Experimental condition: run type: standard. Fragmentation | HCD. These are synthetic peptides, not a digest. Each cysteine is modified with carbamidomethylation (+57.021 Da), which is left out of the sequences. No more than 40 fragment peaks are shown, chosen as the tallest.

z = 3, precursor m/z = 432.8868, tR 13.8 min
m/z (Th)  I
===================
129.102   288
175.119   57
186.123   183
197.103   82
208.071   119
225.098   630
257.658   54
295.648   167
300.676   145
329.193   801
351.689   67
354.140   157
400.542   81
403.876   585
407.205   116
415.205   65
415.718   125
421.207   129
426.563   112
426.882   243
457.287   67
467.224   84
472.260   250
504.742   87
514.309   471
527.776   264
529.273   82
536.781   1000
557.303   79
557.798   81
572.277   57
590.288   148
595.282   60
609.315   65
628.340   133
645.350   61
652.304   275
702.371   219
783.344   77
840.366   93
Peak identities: {"y1 +R": 175.119, "y3 +PG": 329.193, "y4 +K": 457.287, "y5 +G": 514.309, "y5++": 257.658, "y6 +M": 645.350, "y7 +G": 702.371, "y7++": 351.689, "y8++ +Q": 415.718, "y9++ +L": 472.260, "y10++ +E": 536.781, "y11+++ +H": 403.876, "b2 +SH": 225.098, "b3 +E": 354.140, "b4 +L": 467.224, "b5 +Q": 595.282, "b6 +G": 652.304, "b7 +M": 783.344, "b8 +G": 840.366, "y8-NH3++": 407.205, "y10-H2O++": 527.776, "a2": 197.103, "precursor-H2O+++": 426.882, "internal GK": 186.123}
Peptide matches:
1. SHELQGMGKPGR | firm, 99%
Molecular formula: C53H89N19O17S | Intensity explained: 77% | Measured neutral mass: 1295.639 Da | Residues whose order the peaks leave open: P10-G11